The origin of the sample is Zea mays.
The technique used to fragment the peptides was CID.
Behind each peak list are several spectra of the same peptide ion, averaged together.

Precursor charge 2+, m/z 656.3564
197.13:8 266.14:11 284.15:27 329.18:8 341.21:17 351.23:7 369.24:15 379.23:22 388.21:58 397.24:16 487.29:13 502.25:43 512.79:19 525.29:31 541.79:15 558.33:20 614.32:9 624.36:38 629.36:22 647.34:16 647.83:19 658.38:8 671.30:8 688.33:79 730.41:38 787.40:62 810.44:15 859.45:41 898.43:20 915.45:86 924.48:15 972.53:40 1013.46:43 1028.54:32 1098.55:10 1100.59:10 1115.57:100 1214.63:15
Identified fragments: y4 (388.21), y5 +N (502.25), y6 +W (688.33), y7 +V (787.40), y8 +Q (915.45), y9 +I (1028.54), y10 +S (1115.57), y11 +V (1214.63), b2 +PV (197.13), b3 +S (284.15), b4 +I (397.24), b5 +Q (525.29), b6 +V (624.36), b7 +W (810.44), b8 +N (924.48), y6-NH3 (671.30), y8-NH3 (898.43), y10-NH3 (1098.55), b3-H2O (266.14), b4-H2O (379.23), a4 (369.24), p-H2O++ (647.34), p-NH3++ (647.83), int. SIQ (329.18), int. IQV (341.21)
Best match: PVSIQVWNPSGK (prob. 99%)
Modified residues: none | Explained intensity: 73%